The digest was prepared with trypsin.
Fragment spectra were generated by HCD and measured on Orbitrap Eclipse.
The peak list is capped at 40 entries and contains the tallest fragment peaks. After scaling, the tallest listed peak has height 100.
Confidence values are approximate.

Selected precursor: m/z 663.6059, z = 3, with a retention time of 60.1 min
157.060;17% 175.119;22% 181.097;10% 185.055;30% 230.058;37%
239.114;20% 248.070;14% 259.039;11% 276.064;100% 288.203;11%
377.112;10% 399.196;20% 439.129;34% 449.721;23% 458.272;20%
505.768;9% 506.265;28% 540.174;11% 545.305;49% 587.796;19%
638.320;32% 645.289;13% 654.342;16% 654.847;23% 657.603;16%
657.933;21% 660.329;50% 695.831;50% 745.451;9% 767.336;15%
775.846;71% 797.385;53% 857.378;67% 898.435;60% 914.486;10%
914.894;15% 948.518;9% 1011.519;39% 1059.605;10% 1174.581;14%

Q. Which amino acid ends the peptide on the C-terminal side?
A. The residue is arginine (R).

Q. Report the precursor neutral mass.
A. 1987.796 Da, obtained as 3 × (m/z − 1.00728).

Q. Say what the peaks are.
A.
175.119 → y1+
458.272 → y4+
545.305 → y5+
660.329 → y6+
797.385 → y7+
399.196 → y7++
898.435 → y8+
449.721 → y8++
1011.519 → y9+
506.265 → y9++
1174.581 → y10+
587.796 → y10++
638.320 → y11++
695.831 → y12++
775.846 → y13++
857.378 → y14++
914.894 → y15++
276.064 → b2+
439.129 → b3+
767.336 → y13-NH3++
248.070 → a2+
657.603 → parent-H2O+++
657.933 → parent-NH3+++
239.114 → int TH
377.112 → int C(cam)DT
540.174 → int YC(cam)DT

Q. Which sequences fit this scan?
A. C(cam)DYC(cam)DTYLTHDSPSVR
Estimated confidence: 0.99

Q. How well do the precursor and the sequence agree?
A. Since the calculated m/z is 663.6086, the error works out to -4.1 ppm.

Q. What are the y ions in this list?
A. y1, y4, y5, y6, y7, y8, y9, y10, y11, y12, y13, y14 and y15.